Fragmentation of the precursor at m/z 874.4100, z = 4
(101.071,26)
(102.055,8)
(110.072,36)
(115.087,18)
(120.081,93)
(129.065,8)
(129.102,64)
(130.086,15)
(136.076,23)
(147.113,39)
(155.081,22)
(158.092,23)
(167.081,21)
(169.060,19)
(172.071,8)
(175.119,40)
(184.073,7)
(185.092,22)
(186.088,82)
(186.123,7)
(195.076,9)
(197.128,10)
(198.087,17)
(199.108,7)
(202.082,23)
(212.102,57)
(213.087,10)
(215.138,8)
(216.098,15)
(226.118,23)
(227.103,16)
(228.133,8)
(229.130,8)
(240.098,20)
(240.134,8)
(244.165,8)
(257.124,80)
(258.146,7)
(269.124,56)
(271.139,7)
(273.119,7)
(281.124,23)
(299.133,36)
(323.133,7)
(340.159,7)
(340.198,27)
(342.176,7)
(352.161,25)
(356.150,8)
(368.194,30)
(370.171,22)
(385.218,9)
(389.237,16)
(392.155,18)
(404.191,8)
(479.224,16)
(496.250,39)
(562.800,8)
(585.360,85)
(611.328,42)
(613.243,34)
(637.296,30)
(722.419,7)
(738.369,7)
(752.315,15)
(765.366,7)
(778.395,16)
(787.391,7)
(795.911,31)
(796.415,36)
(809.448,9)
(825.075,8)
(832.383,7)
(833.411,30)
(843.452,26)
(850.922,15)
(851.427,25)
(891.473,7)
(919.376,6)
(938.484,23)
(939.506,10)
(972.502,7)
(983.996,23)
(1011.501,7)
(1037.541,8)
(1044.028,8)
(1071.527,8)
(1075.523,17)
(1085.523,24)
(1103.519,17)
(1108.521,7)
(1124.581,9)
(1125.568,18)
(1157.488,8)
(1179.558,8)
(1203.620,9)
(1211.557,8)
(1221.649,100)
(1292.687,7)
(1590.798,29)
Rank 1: NAAFGQSGGAGSDSNSPGNVQPNSAPSVESHPVLEK selected as M+1
Probability: 40%
Alternatives: NAAFGQSGGAGSDSNSPGN[Deamidated]VQPNSAPSVESHPVLEK, probability 20%; NAAFGQSGGAGSDSNSPGNVQ[Deamidated]PNSAPSVESHPVLEK, probability 15%; NAAFGQSGGAGSDSN[Deamidated]SPGNVQPNSAPSVESHPVLEK, probability 5%
Species: Homo sapiens | Precursor neutral mass: 3493.611 Da (M+1 peak)
Explained peaks (first sequence):
  147.11 y1
  389.24 y3
  585.36 y5
  722.42 y6
  809.45 y7
  938.48 y8
  1124.58 y10
  562.80 y10²⁺
  1221.65 y11
  611.33 y11²⁺
  1292.69 y12
  1590.80 y15
  795.91 y15²⁺
  1103.52 y34³⁺
  186.09 b2
  257.12 b3
  404.19 b4
  129.10 y1-H2O
  130.09 y1-NH3
  258.15 y2-H2O
  1203.62 y11-H2O
  738.37 y14-H2O²⁺
  787.39 y15-NH3²⁺
  850.92 y16-H2O²⁺
  851.43 y16-NH3²⁺
  169.06 b2-NH3
  240.10 b3-NH3
  158.09 a2
  229.13 a3
  129.07 internal GA
  155.08 internal PG
  167.08 internal SP-H2O
  172.07 internal GN
  184.07 internal SN-H2O
  185.09 internal SP
  197.13 internal PV
  198.09 internal QS-H2O
  202.08 internal SN
  212.10 internal PN
  216.10 internal QS
  226.12 internal QP
  228.13 internal VQ
  269.12 internal PGN
  271.14 internal GNV
  273.12 internal GQS
  281.12 internal NSP-H2O
  299.13 internal NSP
  340.16 internal QPN
  342.18 internal NVQ
  368.19 internal PGNV
  370.17 internal PNSA
  496.25 internal PGNVQ
  637.30 internal PSVESH
  101.07 imm. Q
  102.06 imm. E
  110.07 imm. H
  120.08 imm. F
  796.42 y15²⁺+i

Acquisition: Sample source (organism): Homo sapiens. The sample: material: peripheral blood mononuclear cells; treatment: inflammatory stimulation plus dexamethasone; extract: nuclear proteins; method: Q Exactive LC-MS/MS. Protein cleavage by trypsin. These are HCD spectra.